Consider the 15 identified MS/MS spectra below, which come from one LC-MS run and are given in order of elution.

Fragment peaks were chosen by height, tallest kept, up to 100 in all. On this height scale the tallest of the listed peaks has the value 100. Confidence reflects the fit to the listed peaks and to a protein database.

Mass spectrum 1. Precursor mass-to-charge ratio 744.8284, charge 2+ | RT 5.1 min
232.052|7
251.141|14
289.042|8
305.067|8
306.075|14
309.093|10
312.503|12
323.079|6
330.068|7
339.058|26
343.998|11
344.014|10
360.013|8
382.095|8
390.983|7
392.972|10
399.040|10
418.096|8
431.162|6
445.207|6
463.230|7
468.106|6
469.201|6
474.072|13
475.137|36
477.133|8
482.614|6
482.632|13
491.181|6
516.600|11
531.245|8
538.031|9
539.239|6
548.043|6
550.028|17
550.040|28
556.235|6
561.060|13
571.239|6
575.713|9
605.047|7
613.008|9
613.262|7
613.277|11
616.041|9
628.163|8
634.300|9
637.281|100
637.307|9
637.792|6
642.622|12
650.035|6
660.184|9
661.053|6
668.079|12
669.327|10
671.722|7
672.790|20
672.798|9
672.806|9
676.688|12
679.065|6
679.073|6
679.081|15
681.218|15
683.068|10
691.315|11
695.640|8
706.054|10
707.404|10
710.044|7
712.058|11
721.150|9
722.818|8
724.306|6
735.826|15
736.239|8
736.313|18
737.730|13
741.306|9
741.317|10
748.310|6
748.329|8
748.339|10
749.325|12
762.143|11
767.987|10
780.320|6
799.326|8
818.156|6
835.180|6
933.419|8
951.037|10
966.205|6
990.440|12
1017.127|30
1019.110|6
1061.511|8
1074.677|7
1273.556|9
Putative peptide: SGAPDAGGQGGGGGGGSSR - 0.99
Protein match: ER membrane protein complex subunit 10 (Emc10, Q3TAS6) | Location: 240-258
Ions assigned: 463.230: y(5); 531.245: y(14) 2+; 556.235: b(7); 613.262: b(8); 634.300: y(8); 637.281: y(16) 2+; 672.798: y(17) 2+; 691.315: y(9); 735.826: precursor-H2O 2+; 736.313: precursor-NH3 2+; 741.317: b(9); 748.329: y(10); 780.320: b(10)-H2O; 933.419: y(12); 990.440: y(13); 1273.556: y(16)

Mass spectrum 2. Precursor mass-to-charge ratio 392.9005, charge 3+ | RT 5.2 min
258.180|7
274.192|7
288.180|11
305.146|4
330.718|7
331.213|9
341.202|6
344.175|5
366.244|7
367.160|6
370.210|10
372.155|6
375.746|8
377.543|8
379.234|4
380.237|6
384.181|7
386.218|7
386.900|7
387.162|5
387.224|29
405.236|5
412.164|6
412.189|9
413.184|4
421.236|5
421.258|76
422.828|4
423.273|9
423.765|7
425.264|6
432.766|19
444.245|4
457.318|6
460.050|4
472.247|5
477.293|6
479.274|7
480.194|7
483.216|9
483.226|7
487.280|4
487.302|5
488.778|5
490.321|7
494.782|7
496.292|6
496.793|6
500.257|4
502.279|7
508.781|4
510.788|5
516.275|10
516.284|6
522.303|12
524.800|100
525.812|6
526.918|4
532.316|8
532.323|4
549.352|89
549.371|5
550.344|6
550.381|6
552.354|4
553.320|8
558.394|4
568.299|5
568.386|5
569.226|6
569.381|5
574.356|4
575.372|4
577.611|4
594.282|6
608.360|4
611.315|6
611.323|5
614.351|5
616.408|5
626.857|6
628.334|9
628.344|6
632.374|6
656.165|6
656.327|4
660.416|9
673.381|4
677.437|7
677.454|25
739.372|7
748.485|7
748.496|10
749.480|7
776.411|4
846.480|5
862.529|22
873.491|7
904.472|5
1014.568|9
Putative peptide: KGENAKKFVR - 0.99
Protein match: Microsomal glutathione S-transferase 1 (Mgst1, Q91VS7) | Location: 55-64
Ions assigned: 274.192: y(2); 288.180: y(7) 3+; 330.718: y(5)-NH3 2+; 370.210: b(7)-NH3 2+; 372.155: internal GENA; 386.900: precursor-H2O 3+; 387.224: precursor-NH3 3+; 412.189: b(4)-NH3; 421.258: y(3); 487.280: y(8)-H2O 2+; 496.292: y(8) 2+; 496.793: y(8) 2+ 13C; 516.284: y(9)-NH3 2+; 524.800: y(9) 2+; 532.323: y(4)-NH3; 549.352: y(4); 611.315: b(6)-NH3; 628.344: b(6); 660.416: y(5)-NH3; 748.485: y(6); 862.529: y(7)

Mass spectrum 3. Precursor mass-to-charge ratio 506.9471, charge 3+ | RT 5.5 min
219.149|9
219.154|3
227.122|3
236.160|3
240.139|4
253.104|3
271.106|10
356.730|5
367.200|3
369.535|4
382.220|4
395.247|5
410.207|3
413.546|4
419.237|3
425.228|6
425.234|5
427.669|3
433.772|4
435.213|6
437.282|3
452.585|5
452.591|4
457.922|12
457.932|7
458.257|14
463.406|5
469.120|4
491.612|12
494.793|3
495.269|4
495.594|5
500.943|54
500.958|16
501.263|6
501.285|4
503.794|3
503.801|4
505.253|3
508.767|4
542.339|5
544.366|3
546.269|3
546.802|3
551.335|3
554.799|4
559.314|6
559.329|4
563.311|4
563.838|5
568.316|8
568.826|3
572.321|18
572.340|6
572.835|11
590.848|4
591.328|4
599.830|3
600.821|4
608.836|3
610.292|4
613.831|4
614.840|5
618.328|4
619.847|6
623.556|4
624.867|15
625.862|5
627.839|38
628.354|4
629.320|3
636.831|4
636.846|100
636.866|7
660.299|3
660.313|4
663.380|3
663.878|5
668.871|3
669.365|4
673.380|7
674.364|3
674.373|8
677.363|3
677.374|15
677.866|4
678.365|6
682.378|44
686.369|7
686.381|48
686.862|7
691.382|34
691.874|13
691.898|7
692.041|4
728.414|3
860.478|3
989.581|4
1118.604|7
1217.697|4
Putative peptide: FVEKRKANFKDH - 0.99
Protein match: Enoyl-CoA hydratase, mitochondrial (Echs1, Q8BH95) | Location: 279-290
Ions assigned: 219.149: a(2); 271.106: y(2); 457.922: y(11) 3+; 458.257: y(11) 3+ 13C; 500.943: precursor-H2O 3+; 546.269: y(4); 572.321: y(9) 2+; 624.867: b(10) 2+; 627.839: y(10)-H2O 2+; 636.846: y(10) 2+; 660.313: y(5); 673.380: b(11)-H2O 2+; 677.374: y(11)-H2O 2+; 677.866: y(11)-NH3 2+; 678.365: y(11)-NH3 2+ 13C; 682.378: b(11) 2+; 686.381: y(11) 2+

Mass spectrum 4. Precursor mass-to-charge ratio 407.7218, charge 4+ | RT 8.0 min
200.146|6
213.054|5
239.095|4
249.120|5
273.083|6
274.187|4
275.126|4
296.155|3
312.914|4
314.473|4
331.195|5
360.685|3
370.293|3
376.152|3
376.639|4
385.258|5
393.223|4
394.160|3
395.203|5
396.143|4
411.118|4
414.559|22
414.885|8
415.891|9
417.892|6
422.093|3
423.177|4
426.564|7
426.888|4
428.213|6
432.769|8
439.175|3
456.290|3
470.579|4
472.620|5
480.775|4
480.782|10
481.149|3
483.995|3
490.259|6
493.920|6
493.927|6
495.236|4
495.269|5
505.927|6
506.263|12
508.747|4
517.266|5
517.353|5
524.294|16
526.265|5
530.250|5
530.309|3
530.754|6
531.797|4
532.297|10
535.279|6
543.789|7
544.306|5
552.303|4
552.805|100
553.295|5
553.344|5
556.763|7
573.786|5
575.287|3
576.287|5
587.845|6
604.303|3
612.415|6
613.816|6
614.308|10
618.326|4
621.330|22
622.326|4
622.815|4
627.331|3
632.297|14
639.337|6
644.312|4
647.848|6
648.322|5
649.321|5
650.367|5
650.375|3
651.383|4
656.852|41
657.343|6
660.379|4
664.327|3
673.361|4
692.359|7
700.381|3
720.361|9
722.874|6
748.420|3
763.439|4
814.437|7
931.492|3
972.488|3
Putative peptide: LAMAHGSPGRGHAIPR - 0.99
Protein match: Retinol dehydrogenase 13 (Rdh13, Q8CEE7) | Location: 319-334
Ions assigned: 385.258: y(3); 414.559: y(12) 3+; 456.290: y(4); 480.775: y(9) 2+; 506.263: b(5)-H2O; 524.294: y(10) 2+; 552.805: y(11) 2+; 621.330: y(12) 2+; 647.848: y(13)-H2O 2+; 650.375: y(6); 656.852: y(13) 2+; 814.437: precursor 2+

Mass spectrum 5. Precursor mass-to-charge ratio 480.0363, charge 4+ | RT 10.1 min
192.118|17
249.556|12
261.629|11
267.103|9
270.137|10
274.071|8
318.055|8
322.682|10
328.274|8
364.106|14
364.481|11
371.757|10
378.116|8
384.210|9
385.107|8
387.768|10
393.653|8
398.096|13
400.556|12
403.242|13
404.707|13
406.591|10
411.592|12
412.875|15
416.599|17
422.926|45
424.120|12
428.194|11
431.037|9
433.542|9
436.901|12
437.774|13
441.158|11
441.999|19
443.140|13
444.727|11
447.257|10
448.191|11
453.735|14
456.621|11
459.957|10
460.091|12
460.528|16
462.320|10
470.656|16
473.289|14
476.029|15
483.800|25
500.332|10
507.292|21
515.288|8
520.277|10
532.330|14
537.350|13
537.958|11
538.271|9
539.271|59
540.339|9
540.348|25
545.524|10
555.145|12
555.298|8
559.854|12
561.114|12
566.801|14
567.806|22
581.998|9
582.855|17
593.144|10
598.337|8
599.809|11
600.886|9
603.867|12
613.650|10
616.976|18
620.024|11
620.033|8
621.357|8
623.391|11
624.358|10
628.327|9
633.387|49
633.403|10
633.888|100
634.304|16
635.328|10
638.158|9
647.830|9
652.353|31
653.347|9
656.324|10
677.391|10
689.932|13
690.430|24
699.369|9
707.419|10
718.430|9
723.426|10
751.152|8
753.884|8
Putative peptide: RPNNGIWIKLKRRHE - 0.90
Ions assigned: 261.629: b(5)-NH3 2+; 270.137: b(5) 2+; 483.800: y(7) 2+; 539.271: b(5); 540.348: y(8) 2+; 624.358: a(6); 633.387: y(9) 2+; 635.328: b(6)-NH3; 652.353: b(6); 689.932: y(10) 2+; 707.419: y(5)-H2O; 718.430: y(11) 2+

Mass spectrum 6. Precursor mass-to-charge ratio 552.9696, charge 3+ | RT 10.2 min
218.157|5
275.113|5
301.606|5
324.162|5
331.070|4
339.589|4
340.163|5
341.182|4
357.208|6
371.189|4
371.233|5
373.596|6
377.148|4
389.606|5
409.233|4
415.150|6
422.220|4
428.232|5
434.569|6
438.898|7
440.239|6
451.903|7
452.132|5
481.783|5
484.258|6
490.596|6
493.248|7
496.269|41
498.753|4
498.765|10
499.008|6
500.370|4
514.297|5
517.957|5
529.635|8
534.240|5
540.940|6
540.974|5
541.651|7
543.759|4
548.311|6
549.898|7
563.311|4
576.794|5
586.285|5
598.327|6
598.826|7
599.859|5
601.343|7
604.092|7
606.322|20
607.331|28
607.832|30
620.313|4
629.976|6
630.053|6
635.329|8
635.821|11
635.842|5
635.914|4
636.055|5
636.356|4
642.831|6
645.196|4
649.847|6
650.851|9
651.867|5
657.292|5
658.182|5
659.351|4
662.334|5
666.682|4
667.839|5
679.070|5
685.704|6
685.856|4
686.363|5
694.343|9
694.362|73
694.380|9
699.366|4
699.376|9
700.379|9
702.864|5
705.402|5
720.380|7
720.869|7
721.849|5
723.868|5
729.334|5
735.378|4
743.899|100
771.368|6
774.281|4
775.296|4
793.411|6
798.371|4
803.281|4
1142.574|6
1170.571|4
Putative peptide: AVVSSPDKDRGEVVKA - 0.90
Protein match: Acyl-coenzyme A synthetase ACSM1, mitochondrial (Acsm1, Q91VA0) | Location: 494-509
Ions assigned: 341.182: internal PDK; 496.269: y(14) 3+; 598.327: y(11)-H2O 2+; 598.826: y(11)-H2O 2+ 13C; 607.331: y(11) 2+; 607.832: y(11) 2+ 13C; 650.851: y(12) 2+; 662.334: b(13)-NH3 2+; 685.856: y(13)-NH3 2+; 686.363: y(13)-NH3 2+ 13C; 694.362: y(13) 2+; 720.380: b(14) 2+; 735.378: y(14)-NH3 2+; 743.899: y(14) 2+

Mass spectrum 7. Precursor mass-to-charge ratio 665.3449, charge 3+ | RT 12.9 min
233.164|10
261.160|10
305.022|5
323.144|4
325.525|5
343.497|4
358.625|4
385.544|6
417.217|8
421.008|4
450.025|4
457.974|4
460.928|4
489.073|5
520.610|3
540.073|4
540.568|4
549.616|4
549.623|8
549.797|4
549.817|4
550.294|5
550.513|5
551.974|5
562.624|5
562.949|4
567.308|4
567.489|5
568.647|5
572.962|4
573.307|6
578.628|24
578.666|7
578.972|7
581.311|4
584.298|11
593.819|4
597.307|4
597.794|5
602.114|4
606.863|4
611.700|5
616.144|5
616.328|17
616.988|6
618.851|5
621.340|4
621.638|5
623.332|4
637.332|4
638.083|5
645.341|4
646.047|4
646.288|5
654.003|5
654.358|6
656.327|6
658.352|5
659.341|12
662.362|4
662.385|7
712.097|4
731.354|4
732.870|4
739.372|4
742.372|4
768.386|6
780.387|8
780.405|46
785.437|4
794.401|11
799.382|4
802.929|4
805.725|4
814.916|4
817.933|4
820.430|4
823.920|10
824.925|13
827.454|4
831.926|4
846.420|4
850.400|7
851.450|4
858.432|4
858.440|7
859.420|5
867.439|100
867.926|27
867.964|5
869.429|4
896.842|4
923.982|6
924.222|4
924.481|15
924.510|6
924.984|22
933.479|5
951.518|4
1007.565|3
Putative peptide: FLSSPEHVNRPINGNGKQ - 0.90
Ions assigned: 233.164: a(2); 261.160: b(2); 417.217: b(4)-H2O; 549.616: y(15) 3+; 578.628: y(16) 3+; 584.298: b(10) 2+; 659.341: precursor-H2O 3+; 780.405: y(14) 2+; 814.916: y(15)-H2O 2+; 823.920: y(15) 2+; 831.926: b(15) 2+; 858.432: y(16)-H2O 2+; 867.439: y(16) 2+; 923.982: y(17) 2+; 924.481: b(17) 2+; 924.984: b(17) 2+ 13C

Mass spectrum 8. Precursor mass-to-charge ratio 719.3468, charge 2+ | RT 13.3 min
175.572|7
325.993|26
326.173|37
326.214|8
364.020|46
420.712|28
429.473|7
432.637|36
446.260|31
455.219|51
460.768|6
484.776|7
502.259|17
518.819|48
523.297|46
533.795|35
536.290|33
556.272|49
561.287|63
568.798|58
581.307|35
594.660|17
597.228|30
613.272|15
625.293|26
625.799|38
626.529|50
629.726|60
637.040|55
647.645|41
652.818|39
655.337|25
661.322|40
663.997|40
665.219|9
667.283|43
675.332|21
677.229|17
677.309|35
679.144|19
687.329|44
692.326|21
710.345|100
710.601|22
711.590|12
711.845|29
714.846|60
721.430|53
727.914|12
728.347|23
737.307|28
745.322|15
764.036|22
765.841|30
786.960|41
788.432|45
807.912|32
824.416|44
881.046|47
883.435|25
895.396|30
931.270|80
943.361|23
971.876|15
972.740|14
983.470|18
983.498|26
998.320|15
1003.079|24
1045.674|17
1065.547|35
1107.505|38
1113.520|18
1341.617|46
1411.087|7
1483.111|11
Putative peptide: PEVETTAEPGHTVA - 0.90
Ions assigned: 326.173: b(3); 455.219: b(4); 556.272: b(5); 581.307: y(6); 625.293: b(12) 2+; 625.799: b(12) 2+ 13C; 692.326: y(7)-H2O; 710.345: y(7); 728.347: b(7); 983.470: y(10)

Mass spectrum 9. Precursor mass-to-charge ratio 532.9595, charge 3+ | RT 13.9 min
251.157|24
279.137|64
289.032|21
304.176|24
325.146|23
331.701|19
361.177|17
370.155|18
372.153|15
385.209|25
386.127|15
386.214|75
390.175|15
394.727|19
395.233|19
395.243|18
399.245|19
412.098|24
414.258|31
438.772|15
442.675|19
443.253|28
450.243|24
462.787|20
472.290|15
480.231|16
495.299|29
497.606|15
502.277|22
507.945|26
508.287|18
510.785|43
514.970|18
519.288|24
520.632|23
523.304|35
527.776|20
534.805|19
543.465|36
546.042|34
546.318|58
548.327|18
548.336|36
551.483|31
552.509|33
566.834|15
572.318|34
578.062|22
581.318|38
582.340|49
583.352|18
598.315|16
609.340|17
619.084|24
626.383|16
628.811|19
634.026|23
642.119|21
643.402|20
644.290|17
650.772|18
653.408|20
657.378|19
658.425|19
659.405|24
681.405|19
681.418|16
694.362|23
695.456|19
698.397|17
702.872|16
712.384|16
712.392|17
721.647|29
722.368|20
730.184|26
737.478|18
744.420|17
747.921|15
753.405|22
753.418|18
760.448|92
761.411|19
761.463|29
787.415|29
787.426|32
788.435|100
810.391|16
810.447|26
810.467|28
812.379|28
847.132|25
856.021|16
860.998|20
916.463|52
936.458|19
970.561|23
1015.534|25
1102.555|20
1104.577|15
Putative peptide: RAVPASVEHGRVYVG - 0.90
Protein match: 3 beta-hydroxysteroid dehydrogenase type 7 (Hsd3b7, Q9EQC1) | Location: 218-232
Ions assigned: 495.299: b(5); 582.340: b(6); 653.408: a(7); 681.405: b(7); 702.872: b(13)-H2O 2+; 712.384: y(14)-NH3 2+; 761.411: b(14) 2+; 787.426: y(7); 810.447: b(8); 916.463: y(8); 1015.534: y(9); 1102.555: y(10)

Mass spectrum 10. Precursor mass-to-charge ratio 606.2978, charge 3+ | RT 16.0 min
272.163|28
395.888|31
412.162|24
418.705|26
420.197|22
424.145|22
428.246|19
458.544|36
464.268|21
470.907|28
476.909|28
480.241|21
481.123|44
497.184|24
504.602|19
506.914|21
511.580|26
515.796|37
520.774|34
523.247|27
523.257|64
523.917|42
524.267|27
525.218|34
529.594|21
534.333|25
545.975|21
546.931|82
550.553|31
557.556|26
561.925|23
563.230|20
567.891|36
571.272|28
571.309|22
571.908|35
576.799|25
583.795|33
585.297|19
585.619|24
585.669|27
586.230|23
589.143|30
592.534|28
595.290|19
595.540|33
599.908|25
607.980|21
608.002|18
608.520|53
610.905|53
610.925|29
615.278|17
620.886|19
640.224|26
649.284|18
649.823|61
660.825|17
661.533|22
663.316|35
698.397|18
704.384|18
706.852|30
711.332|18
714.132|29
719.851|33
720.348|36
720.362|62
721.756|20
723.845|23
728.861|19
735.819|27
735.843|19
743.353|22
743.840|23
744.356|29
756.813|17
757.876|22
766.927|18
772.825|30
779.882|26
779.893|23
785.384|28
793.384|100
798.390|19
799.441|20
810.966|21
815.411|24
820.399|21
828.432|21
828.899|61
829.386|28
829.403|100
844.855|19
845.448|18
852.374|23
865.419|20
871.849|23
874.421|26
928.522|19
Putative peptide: VHKSFVEVNEEGTEAAA - 0.90
Protein match: Leukocyte elastase inhibitor A (Serpinb1a, Q9D154) | Location: 319-335
Ions assigned: 520.774: b(9) 2+; 576.799: b(10)-NH3 2+; 585.297: b(10) 2+; 649.823: b(11) 2+; 698.397: b(6); 719.851: b(13)-H2O 2+; 720.348: b(13)-NH3 2+; 728.861: b(13) 2+; 793.384: b(14) 2+; 820.399: b(15)-NH3 2+; 828.899: b(15) 2+; 829.403: b(15) 2+ 13C

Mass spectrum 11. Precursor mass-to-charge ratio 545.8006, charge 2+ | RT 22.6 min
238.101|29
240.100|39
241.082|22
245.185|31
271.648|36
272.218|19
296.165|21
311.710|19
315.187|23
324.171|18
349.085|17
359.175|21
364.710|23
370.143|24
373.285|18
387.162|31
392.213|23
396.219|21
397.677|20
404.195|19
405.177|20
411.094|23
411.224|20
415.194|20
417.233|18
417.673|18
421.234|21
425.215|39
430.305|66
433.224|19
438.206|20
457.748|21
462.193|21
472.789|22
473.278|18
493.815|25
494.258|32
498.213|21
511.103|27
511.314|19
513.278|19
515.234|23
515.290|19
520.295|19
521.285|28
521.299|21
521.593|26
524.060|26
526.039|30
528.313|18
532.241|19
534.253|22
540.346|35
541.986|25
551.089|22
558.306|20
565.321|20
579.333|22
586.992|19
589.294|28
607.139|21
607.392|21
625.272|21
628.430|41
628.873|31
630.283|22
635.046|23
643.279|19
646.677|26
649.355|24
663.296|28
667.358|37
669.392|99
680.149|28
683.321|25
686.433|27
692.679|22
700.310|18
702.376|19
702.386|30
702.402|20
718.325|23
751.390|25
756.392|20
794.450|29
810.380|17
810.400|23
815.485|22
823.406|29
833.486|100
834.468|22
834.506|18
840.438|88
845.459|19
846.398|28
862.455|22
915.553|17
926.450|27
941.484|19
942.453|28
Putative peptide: EQFQQGKLL - 0.95
Protein match: Small ribosomal subunit protein eS8 (Rps8, P62242) | Location: 164-172
Ions assigned: 240.100: b(2)-H2O; 241.082: b(2)-NH3; 245.185: y(2); 373.285: y(3); 387.162: b(3)-H2O; 404.195: internal QFQ; 405.177: b(3); 415.194: b(7)-NH3 2+; 430.305: y(4); 515.234: b(4)-H2O; 643.279: b(5)-H2O; 669.392: y(6)-NH3; 700.310: b(6)-H2O; 718.325: b(6); 833.486: y(7); 846.398: b(7); 941.484: b(8)-H2O; 942.453: b(8)-NH3

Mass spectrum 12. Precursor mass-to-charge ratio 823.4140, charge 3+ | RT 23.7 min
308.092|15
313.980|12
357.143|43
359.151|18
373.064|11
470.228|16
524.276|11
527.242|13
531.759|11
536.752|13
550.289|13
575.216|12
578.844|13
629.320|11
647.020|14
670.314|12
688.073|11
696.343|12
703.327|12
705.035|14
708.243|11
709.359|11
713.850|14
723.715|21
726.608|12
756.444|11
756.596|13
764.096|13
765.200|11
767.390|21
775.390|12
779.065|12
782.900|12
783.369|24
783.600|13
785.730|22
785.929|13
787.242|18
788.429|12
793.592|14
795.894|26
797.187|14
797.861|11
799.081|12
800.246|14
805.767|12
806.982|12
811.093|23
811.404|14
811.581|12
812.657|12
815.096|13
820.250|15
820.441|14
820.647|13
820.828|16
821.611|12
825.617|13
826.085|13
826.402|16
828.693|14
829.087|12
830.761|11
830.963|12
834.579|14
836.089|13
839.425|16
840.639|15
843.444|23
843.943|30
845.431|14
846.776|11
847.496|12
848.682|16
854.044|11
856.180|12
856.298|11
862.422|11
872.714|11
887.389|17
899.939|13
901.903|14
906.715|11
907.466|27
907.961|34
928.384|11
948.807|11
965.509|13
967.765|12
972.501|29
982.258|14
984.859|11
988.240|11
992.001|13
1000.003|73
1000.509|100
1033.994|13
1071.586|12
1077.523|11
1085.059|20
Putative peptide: [Acetyl]-AGEGLGQQGASATAAPETREHLFK - 0.90
Protein match: Ras-related protein Rab-32 (Rab32, Q9CZE3) | Location: 2-25
Ions assigned: 357.143: b(4); 470.228: b(5); 527.242: b(6); 723.715: y(21) 3+; 783.369: b(8); 785.730: y(23) 3+; 843.444: y(16) 2+; 843.943: y(16) 2+ 13C; 907.466: y(17) 2+; 907.961: y(17) 2+ 13C; 1000.003: y(19) 2+; 1000.509: y(19) 2+ 13C; 1085.059: y(21) 2+

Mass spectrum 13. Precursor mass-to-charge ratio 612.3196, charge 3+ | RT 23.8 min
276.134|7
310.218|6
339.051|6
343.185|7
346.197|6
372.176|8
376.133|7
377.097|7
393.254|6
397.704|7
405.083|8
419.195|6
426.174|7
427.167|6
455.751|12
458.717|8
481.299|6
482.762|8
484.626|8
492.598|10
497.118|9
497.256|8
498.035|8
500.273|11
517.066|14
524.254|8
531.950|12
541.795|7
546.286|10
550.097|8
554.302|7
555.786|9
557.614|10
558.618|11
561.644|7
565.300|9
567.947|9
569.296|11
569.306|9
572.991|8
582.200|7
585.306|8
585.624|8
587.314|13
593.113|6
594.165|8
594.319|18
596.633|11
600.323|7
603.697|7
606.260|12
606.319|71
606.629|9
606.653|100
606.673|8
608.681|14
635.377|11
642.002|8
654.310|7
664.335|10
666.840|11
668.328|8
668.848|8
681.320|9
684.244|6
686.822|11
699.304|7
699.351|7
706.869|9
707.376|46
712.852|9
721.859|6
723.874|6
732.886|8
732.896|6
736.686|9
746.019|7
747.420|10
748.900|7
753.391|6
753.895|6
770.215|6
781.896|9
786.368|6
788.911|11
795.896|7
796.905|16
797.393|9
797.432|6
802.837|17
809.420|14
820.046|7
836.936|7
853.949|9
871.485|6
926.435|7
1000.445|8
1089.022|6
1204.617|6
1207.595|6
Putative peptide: EIEKKLEEEGEQFVK - 0.90
Protein match: Sterol carrier protein 2 (Scp2, P32020) | Location: 439-453
Ions assigned: 372.176: b(3); 393.254: y(3); 500.273: b(4); 555.786: b(9)-H2O 2+; 569.306: y(14) 3+; 606.319: precursor-H2O 3+; 606.653: precursor-NH3 3+; 707.376: y(6); 712.852: b(12)-H2O 2+; 721.859: b(12) 2+; 723.874: y(12)-NH3 2+; 786.368: b(13)-H2O 2+; 796.905: y(13) 2+; 1207.595: y(10)

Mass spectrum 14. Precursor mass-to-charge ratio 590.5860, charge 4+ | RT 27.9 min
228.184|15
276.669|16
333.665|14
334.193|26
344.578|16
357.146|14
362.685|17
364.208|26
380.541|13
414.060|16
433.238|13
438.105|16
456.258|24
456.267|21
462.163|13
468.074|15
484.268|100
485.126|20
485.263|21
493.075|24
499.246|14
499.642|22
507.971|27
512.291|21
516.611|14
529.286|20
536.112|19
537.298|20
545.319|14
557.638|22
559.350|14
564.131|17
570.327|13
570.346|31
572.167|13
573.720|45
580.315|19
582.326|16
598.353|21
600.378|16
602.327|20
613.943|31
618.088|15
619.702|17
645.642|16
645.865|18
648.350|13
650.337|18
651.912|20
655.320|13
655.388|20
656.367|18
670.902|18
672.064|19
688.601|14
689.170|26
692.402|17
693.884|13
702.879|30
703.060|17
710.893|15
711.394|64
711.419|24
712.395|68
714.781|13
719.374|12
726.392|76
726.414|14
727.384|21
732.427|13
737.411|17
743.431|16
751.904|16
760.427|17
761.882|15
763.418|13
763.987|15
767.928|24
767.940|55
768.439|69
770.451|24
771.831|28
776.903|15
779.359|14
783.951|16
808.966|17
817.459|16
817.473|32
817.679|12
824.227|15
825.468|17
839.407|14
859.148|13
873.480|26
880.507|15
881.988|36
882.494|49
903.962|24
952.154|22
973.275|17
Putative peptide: RVGGNIEVLGFNARQRKAFLN - 0.90
Ions assigned: 228.184: a(2); 456.267: a(5); 484.268: b(5); 512.291: y(13) 3+; 545.319: y(14) 3+; 580.315: b(6)-NH3; 656.367: b(18) 3+; 702.879: y(12)-NH3 2+; 711.394: y(12) 2+; 726.392: b(7); 767.928: y(13) 2+; 808.966: y(14)-NH3 2+; 817.473: y(14) 2+; 825.468: b(8); 873.480: y(15)-NH3 2+; 881.988: y(15) 2+; 882.494: y(15) 2+ 13C

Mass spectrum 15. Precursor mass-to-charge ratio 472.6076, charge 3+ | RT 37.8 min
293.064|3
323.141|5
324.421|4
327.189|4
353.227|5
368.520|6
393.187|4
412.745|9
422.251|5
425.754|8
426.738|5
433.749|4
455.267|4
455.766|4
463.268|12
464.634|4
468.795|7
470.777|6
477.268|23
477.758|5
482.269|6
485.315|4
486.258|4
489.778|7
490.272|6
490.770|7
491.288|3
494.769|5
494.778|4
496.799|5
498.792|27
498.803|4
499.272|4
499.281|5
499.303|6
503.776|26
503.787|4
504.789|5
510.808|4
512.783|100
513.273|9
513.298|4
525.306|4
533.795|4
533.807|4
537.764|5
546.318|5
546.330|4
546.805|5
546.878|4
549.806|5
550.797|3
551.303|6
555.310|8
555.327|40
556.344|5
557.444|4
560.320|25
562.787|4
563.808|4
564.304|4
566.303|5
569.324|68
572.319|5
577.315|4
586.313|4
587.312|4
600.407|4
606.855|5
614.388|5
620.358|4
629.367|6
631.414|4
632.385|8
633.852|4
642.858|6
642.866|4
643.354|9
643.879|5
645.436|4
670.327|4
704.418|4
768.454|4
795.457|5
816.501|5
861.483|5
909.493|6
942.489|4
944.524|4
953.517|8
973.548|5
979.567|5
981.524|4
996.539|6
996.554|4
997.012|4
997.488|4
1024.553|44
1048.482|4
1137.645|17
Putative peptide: LKRSFYGTALFL - 0.99
Protein match: Fatty acid synthase (Fasn, P19096) | Location: 1385-1396
Ions assigned: 426.738: b(7) 2+; 477.268: b(8) 2+; 485.315: b(4); 503.776: b(9)-H2O 2+; 512.783: b(9) 2+; 546.330: y(5)-H2O; 560.320: b(10)-H2O 2+; 569.324: b(10) 2+; 614.388: b(5)-H2O; 632.385: b(5); 633.852: b(11)-H2O 2+; 642.858: b(11) 2+; 643.354: y(11)-NH3 2+; 795.457: b(6); 953.517: b(8); 996.554: a(9); 1024.553: b(9); 1137.645: b(10)

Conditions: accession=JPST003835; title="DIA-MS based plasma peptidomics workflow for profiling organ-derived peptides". Sampled organism(s): Mus musculus. The sample: material: liver; extract: endogenous peptide extract. No protease digestion was performed before the peptides were measured. The instrument in this experiment was timsTOF HT.